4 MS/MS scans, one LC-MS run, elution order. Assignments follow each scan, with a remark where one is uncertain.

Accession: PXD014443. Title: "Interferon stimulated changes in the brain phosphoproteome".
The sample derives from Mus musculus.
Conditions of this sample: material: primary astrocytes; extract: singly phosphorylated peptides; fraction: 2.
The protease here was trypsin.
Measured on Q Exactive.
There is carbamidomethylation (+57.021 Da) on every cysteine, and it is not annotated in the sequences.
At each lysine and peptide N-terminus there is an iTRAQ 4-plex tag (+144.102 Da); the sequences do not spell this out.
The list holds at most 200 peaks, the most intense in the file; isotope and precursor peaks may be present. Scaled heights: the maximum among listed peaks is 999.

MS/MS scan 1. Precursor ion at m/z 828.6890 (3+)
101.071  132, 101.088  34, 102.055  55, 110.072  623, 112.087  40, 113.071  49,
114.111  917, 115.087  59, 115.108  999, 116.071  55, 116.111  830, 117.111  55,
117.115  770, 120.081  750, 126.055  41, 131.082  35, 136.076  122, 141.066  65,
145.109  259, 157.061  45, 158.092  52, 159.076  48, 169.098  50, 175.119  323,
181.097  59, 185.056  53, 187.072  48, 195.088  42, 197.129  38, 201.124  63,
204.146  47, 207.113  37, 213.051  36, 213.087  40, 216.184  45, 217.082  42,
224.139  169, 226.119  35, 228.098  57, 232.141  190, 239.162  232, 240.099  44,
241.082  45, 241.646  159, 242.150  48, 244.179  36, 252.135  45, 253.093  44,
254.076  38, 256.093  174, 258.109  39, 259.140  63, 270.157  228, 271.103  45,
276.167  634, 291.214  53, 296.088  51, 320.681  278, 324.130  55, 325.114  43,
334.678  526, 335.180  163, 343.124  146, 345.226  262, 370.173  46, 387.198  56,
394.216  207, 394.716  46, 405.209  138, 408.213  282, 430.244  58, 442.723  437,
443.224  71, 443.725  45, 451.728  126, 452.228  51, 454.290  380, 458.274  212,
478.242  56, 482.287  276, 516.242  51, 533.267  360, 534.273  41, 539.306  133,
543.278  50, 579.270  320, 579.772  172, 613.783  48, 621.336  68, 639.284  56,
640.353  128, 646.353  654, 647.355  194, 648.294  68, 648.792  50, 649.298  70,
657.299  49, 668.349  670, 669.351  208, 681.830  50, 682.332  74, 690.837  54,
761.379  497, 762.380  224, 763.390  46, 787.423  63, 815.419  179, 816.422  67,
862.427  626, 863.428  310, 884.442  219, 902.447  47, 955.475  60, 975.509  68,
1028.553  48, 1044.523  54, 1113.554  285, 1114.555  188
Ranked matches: {"SLHGEFSAS[+79.9663]DSS[+79.9663]LTDIQETR": "55%", "SLHGEFSAS[+79.9663]DS[+79.9663]SLTDIQETR": "25%", "SLHGEFS[+79.9663]ASDSS[+79.9663]LTDIQETR": "5%", "SLHGEFSASDS[+79.9663]S[+79.9663]LTDIQETR": "5%"}
These differ only in where the modification sits.
Peaks accounted for for the first candidate: [(175.12, "y1 +R"), (276.17, "y2 +T"), (405.21, "y3 +E"), (533.27, "y4 +Q"), (646.35, "y5 +I"), (761.38, "y6 +D"), (862.43, "y7 +T"), (975.51, "y8 +L"), (232.14, "b1 +S"), (345.23, "b2 +L"), (482.29, "b3 +H"), (241.65, "b3++"), (539.31, "b4 +G"), (270.16, "b4++"), (668.35, "b5 +E"), (334.68, "b5++"), (815.42, "b6 +F"), (408.21, "b6++"), (902.45, "b7 +S"), (451.73, "b7++"), (158.09, "y1-NH3"), (259.14, "y2-NH3"), (387.20, "y3-H2O"), (516.24, "y4-NH3"), (1044.52, "y9-H3PO4"), (884.44, "b7-H2O"), (442.72, "b7-H2O++"), (955.48, "b8-H2O"), (478.24, "b8-H2O++"), (579.27, "b10-H3PO4++"), (204.15, "a1"), (454.29, "a3"), (640.35, "a5"), (787.42, "a6"), (131.08, "internal-SA-CO"), (141.07, "internal-SA-H2O"), (159.08, "internal-SA"), (187.07, "internal-GE"), (195.09, "internal-HG"), (217.08, "internal-TD"), (240.10, "internal-QE-H2O"), (242.15, "internal-IQ"), (258.11, "internal-QE"), (324.13, "internal-HGE"), (101.07, "immonium Q"), (102.06, "immonium E"), (110.07, "immonium H"), (112.09, "immonium R-NH3"), (120.08, "immonium F"), (145.11, "intact tag"), (114.11, "reporter"), (115.11, "reporter"), (116.11, "reporter"), (117.11, "reporter"), (117.12, "reporter"), (335.18, "b5++ isotope"), (443.22, "b7-H2O++ isotope"), (443.73, "b7-H2O++ 2nd isotope"), (452.23, "b7++ isotope"), (534.27, "y4 isotope"), (579.77, "b10-H3PO4++ isotope"), (647.36, "y5 isotope"), (669.35, "b5 isotope"), (762.38, "y6 isotope"), (763.39, "y6 2nd isotope"), (816.42, "b6 isotope"), (863.43, "y7 isotope")]

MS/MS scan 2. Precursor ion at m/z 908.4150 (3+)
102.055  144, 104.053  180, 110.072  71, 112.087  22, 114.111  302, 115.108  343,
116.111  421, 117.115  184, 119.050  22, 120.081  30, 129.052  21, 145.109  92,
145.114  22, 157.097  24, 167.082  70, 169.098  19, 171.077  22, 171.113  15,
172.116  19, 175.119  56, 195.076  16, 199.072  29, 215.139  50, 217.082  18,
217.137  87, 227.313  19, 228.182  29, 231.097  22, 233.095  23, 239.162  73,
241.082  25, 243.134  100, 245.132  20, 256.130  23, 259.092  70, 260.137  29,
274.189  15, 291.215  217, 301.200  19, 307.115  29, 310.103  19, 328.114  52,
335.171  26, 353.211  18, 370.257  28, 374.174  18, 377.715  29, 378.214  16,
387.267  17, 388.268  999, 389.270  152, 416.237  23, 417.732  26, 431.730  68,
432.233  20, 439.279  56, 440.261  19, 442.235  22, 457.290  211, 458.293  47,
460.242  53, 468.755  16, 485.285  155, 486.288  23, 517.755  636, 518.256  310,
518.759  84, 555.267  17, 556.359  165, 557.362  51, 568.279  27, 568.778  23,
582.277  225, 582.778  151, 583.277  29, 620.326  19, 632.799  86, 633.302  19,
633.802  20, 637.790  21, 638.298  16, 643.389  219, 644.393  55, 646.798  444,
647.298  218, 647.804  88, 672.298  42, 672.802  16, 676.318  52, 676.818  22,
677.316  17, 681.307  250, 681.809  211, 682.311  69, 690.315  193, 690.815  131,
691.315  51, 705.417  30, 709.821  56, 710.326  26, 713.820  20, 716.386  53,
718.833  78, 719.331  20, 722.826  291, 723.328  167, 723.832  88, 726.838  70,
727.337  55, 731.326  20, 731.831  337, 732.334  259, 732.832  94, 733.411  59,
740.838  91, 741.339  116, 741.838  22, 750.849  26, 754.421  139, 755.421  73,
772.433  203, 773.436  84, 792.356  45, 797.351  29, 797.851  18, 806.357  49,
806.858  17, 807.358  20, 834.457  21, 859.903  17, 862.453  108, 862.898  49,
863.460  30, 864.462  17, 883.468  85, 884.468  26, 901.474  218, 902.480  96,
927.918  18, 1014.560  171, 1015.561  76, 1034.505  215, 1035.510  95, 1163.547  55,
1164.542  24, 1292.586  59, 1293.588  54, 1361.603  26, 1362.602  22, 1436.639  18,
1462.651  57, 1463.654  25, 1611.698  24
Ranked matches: {"DRFGLEGDEESTMLEESVS[+79.9663]PK": "99%"}
Peaks accounted for: [(291.22, "y1 +K"), (388.27, "y2 +P"), (555.27, "y3 +S[+79.9663]"), (260.14, "b1 +D"), (416.24, "b2 +R"), (620.33, "b4 +FG"), (733.41, "b5 +L"), (862.45, "b6 +E"), (431.73, "b6++"), (460.24, "b7++ +G"), (1034.51, "b8 +D"), (517.76, "b8++"), (1163.55, "b9 +E"), (582.28, "b9++"), (1292.59, "b10 +E"), (646.80, "b10++"), (690.32, "b11++ +S"), (740.84, "b12++ +T"), (1611.70, "b13 +M"), (806.36, "b13++"), (862.90, "b14++ +L"), (274.19, "y1-NH3"), (370.26, "y2-H2O"), (457.29, "y3-H3PO4"), (556.36, "y4-H3PO4"), (643.39, "y5-H3PO4"), (772.43, "y6-H3PO4"), (1014.56, "y8-H3PO4"), (716.39, "b5-NH3"), (637.79, "b10-H2O++"), (1361.60, "b11-H2O"), (681.31, "b11-H2O++"), (1462.65, "b12-H2O"), (731.83, "b12-H2O++"), (797.35, "b13-H2O++"), (705.42, "a5"), (834.46, "a6"), (171.11, "internal-GL"), (199.07, "internal-ES-H2O"), (215.14, "internal-LE-CO"), (217.08, "internal-ES"), (217.14, "internal-ML-CO"), (231.10, "internal-EE-CO"), (233.10, "internal-TM"), (241.08, "internal-EE-H2O"), (243.13, "internal-LE"), (245.13, "internal-ML"), (259.09, "internal-EE"), (374.17, "internal-MLE"), (102.06, "immonium E"), (104.05, "immonium M"), (112.09, "immonium R-NH3"), (120.08, "immonium F"), (145.11, "intact tag"), (114.11, "reporter"), (115.11, "reporter"), (116.11, "reporter"), (117.12, "reporter"), (389.27, "y2 isotope"), (432.23, "b6++ isotope"), (458.29, "y3-H3PO4 isotope"), (518.26, "b8++ isotope"), (518.76, "b8++ 2nd isotope"), (557.36, "y4-H3PO4 isotope"), (582.78, "b9++ isotope"), (583.28, "b9++ 2nd isotope"), (638.30, "b10-H2O++ isotope"), (644.39, "y5-H3PO4 isotope"), (647.30, "b10++ isotope"), (647.80, "b10++ 2nd isotope"), (681.81, "b11-H2O++ isotope"), (682.31, "b11-H2O++ 2nd isotope"), (690.82, "b11++ isotope"), (691.32, "b11++ 2nd isotope"), (732.33, "b12-H2O++ isotope"), (732.83, "b12-H2O++ 2nd isotope"), (741.34, "b12++ isotope"), (741.84, "b12++ 2nd isotope"), (773.44, "y6-H3PO4 isotope"), (797.85, "b13-H2O++ isotope"), (806.86, "b13++ isotope"), (807.36, "b13++ 2nd isotope"), (863.46, "b6 isotope"), (864.46, "b6 2nd isotope"), (1015.56, "y8-H3PO4 isotope"), (1035.51, "b8 isotope"), (1164.54, "b9 isotope"), (1293.59, "b10 isotope"), (1362.60, "b11-H2O isotope"), (1463.65, "b12-H2O isotope")]

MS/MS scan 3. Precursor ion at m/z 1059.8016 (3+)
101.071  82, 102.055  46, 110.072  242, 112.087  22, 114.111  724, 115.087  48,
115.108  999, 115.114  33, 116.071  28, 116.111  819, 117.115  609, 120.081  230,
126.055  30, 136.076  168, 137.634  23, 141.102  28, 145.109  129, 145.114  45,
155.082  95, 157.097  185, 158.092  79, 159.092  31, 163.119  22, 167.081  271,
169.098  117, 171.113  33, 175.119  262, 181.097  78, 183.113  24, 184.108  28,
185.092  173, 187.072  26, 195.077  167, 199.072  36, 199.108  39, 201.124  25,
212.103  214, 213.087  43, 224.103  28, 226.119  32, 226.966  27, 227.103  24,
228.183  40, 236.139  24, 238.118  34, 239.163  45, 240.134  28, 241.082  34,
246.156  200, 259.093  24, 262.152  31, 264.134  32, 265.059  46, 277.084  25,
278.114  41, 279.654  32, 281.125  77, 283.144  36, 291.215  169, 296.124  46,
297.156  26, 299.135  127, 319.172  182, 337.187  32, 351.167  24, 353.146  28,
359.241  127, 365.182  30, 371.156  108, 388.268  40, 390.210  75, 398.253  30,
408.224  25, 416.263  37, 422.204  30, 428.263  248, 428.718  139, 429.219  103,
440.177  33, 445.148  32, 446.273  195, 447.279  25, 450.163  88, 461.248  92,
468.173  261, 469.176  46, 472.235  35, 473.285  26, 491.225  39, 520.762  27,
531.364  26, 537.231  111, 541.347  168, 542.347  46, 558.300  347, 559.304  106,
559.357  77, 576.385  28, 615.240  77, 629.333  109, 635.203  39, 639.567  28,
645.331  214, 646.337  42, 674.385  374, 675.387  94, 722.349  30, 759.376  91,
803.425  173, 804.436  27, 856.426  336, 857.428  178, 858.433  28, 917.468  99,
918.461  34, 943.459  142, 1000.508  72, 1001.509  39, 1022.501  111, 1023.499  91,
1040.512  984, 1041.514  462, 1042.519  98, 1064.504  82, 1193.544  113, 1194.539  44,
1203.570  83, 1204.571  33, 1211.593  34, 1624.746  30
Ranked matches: {"TISIDENM[+15.9949]EPS[+79.9663]PTGDFYPSPNSPAAGSR": "85%", "TISIDENM[+15.9949]EPSPT[+79.9663]GDFYPSPNSPAAGSR": "15%"}
These differ only in where the modification sits.
Peaks accounted for for the first candidate: [(175.12, "y1 +R"), (262.15, "y2 +S"), (319.17, "y3 +G"), (390.21, "y4 +A"), (461.25, "y5 +A"), (558.30, "y6 +P"), (279.65, "y6++"), (645.33, "y7 +S"), (759.38, "y8 +N"), (856.43, "y9 +P"), (428.72, "y9++"), (943.46, "y10 +S"), (472.24, "y10++"), (1040.51, "y11 +P"), (520.76, "y11++"), (1203.57, "y12 +Y"), (246.16, "b1 +T"), (359.24, "b2 +I"), (446.27, "b3 +S"), (559.36, "b4 +I"), (674.39, "b5 +D"), (803.43, "b6 +E"), (917.47, "b7 +N"), (1064.50, "b8 +M[+15.9949]"), (1193.54, "b9 +E"), (158.09, "y1-NH3"), (1022.50, "y11-H2O"), (428.26, "b3-H2O"), (541.35, "b4-H2O"), (1000.51, "b8-CH4SO"), (531.36, "a4"), (141.10, "internal-PA-CO"), (157.10, "internal-PS-CO"), (167.08, "internal-PS-H2O"), (169.10, "internal-PA"), (171.11, "internal-PT-CO"), (181.10, "internal-PT-H2O"), (183.11, "internal-IS-H2O"), (184.11, "internal-PN-CO"), (185.09, "internal-PS"), (199.11, "internal-PT"), (201.12, "internal-IS"), (212.10, "internal-PN"), (227.10, "internal-EP"), (240.13, "internal-PAA"), (265.06, "internal-PS[+79.9663]"), (277.08, "internal-M[+15.9949]E"), (281.13, "internal-SPN-H2O"), (297.16, "internal-PAAG"), (299.14, "internal-SPN"), (371.16, "internal-PTGD"), (635.20, "internal-PS[+79.9663]PTGD"), (102.06, "immonium E"), (112.09, "immonium R-NH3"), (120.08, "immonium F"), (136.08, "immonium Y"), (145.11, "intact tag"), (114.11, "reporter"), (115.11, "reporter"), (115.11, "reporter"), (116.11, "reporter"), (117.12, "reporter"), (429.22, "y9++ isotope"), (447.28, "b3 isotope"), (542.35, "b4-H2O isotope"), (559.30, "y6 isotope"), (646.34, "y7 isotope"), (675.39, "b5 isotope"), (804.44, "b6 isotope"), (857.43, "y9 isotope"), (858.43, "y9 2nd isotope"), (1001.51, "b8-CH4SO isotope"), (1023.50, "y11-H2O isotope"), (1041.51, "y11 isotope"), (1042.52, "y11 2nd isotope"), (1194.54, "b9 isotope"), (1204.57, "y12 isotope")]

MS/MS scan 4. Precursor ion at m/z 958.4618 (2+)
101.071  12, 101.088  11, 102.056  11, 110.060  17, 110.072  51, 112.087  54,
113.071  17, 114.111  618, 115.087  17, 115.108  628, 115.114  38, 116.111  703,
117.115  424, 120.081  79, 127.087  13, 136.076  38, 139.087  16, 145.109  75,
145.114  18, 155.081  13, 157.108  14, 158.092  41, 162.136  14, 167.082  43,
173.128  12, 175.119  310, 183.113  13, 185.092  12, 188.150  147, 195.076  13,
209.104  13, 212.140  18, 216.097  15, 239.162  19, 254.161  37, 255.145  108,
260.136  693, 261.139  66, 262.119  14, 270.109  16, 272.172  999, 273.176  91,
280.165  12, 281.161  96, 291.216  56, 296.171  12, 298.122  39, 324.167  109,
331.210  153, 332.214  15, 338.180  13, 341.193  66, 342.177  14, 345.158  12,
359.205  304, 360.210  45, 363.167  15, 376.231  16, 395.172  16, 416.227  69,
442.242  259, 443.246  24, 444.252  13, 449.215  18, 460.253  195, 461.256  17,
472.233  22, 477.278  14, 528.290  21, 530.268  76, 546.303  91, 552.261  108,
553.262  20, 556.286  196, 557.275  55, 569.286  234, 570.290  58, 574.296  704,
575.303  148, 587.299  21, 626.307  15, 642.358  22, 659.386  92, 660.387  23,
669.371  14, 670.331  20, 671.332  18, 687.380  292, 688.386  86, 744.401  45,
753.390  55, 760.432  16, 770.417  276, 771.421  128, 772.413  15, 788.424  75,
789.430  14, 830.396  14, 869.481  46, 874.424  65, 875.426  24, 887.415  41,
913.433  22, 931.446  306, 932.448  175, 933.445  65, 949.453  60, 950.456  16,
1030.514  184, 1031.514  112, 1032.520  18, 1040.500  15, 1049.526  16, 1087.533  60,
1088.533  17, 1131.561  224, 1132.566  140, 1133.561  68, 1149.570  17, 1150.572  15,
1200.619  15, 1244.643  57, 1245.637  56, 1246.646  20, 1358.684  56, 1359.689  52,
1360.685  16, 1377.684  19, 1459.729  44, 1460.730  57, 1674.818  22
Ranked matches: {"DVTNLTVGGFTPMS[+79.9663]PR": "98%"}
Peaks accounted for: [(175.12, "y1 +R"), (272.17, "y2 +P"), (260.14, "b1 +D"), (359.21, "b2 +V"), (460.25, "b3 +T"), (574.30, "b4 +N"), (687.38, "b5 +L"), (788.42, "b6 +T"), (157.11, "y1-H2O"), (158.09, "y1-NH3"), (254.16, "y2-H2O"), (255.15, "y2-NH3"), (472.23, "y4-H3PO4"), (569.29, "y5-H3PO4"), (670.33, "y6-H3PO4"), (874.42, "y8-H3PO4"), (931.45, "y9-H3PO4"), (1030.51, "y10-H3PO4"), (1244.64, "y12-H3PO4"), (1358.68, "y13-H3PO4"), (341.19, "b2-H2O"), (442.24, "b3-H2O"), (556.29, "b4-H2O"), (557.28, "b4-NH3"), (669.37, "b5-H2O"), (770.42, "b6-H2O"), (869.48, "b7-H2O"), (1459.73, "b13-H2O"), (1460.73, "b13-NH3"), (331.21, "a2"), (546.30, "a4"), (659.39, "a5"), (760.43, "a6"), (949.45, "parent-H2O++"), (216.10, "internal-TN"), (262.12, "internal-GGF"), (363.17, "internal-GGFT"), (112.09, "immonium R-NH3"), (120.08, "immonium F"), (145.11, "intact tag"), (114.11, "reporter"), (115.11, "reporter"), (115.11, "reporter"), (116.11, "reporter"), (117.12, "reporter"), (261.14, "b1 isotope"), (273.18, "y2 isotope"), (332.21, "a2 isotope"), (360.21, "b2 isotope"), (443.25, "b3-H2O isotope"), (444.25, "b3-H2O 2nd isotope"), (461.26, "b3 isotope"), (570.29, "y5-H3PO4 isotope"), (575.30, "b4 isotope"), (660.39, "a5 isotope"), (671.33, "y6-H3PO4 isotope"), (688.39, "b5 isotope"), (771.42, "b6-H2O isotope"), (789.43, "b6 isotope"), (875.43, "y8-H3PO4 isotope"), (932.45, "y9-H3PO4 isotope"), (933.45, "y9-H3PO4 2nd isotope"), (1031.51, "y10-H3PO4 isotope"), (1032.52, "y10-H3PO4 2nd isotope"), (1245.64, "y12-H3PO4 isotope"), (1246.65, "y12-H3PO4 2nd isotope"), (1359.69, "y13-H3PO4 isotope"), (1360.69, "y13-H3PO4 2nd isotope")]